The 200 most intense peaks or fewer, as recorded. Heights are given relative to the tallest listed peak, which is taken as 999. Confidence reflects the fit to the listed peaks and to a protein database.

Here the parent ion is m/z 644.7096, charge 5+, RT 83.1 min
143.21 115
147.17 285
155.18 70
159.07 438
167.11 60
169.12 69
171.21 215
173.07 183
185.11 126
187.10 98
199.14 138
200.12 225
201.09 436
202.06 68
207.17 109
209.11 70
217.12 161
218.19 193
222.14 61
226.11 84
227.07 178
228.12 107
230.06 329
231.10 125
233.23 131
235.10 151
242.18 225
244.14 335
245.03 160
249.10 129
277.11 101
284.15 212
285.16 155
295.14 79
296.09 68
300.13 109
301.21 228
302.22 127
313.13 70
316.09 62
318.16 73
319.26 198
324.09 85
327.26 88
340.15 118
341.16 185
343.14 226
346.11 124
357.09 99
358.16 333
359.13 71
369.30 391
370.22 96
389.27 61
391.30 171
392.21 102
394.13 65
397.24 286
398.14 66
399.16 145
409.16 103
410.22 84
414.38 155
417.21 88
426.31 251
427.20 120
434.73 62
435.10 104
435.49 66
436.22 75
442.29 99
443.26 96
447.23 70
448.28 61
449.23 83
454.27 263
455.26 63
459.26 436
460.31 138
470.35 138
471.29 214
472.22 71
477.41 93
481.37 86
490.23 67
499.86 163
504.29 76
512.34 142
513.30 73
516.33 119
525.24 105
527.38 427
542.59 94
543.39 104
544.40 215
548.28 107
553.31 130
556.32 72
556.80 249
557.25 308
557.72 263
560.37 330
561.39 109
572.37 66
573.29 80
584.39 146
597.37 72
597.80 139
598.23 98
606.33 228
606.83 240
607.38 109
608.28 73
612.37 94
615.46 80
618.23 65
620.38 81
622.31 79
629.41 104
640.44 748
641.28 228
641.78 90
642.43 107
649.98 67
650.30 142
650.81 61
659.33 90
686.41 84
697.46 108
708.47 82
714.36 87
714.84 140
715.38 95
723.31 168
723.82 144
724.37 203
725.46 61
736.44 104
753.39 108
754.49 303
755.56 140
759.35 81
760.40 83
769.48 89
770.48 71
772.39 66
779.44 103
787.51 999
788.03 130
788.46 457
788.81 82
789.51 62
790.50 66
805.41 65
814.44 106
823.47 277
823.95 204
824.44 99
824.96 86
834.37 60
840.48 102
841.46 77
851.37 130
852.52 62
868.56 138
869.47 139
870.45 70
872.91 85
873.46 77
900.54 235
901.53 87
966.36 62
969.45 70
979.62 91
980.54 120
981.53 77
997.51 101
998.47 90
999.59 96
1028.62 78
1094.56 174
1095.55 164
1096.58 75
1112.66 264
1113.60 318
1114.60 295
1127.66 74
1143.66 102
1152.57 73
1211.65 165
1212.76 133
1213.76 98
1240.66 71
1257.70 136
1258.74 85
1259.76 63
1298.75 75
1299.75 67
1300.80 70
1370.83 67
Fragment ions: 147.17 is y1, 218.19 is y2, 319.26 is y3, 477.41 is y5, 840.48 is y15++, 244.14 is b2, 171.21 is b3++, 470.35 is b4, 527.38 is b5, 640.44 is b6, 787.51 is b7, 900.54 is b8, 1028.62 is b9, 1143.66 is b10, 572.37 is b10++, 1257.70 is b11, 629.41 is b11++, 1370.83 is b12, 769.48 is b7-H2O, 1240.66 is b11-NH3, 641.28 is b6 isotope, 901.53 is b8 isotope, 1258.74 is b11 isotope
First choice: KDPEGLFLQDNIVAEFSVDENGH[Carbamidomethyl]MSATAK, speculative, 30%; or KDPEGLFLQDNIVAEFSVDENGHM[Carbamidomethyl]SATAK, speculative, 20%; or KDPEGLFLQDNIVAEFSVDE[Carbamidomethyl]NGHMSATAK, speculative, 5%; or KDPEGLFLQDNIVAE[Carbamidomethyl]FSVDENGHMSATAK, speculative, 5%
Localization is not certain.

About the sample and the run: The protease used was trypsin. MS2 fragmentation method: HCD. Low-resolution MS/MS; allow 0.5 m/z on fragment masses.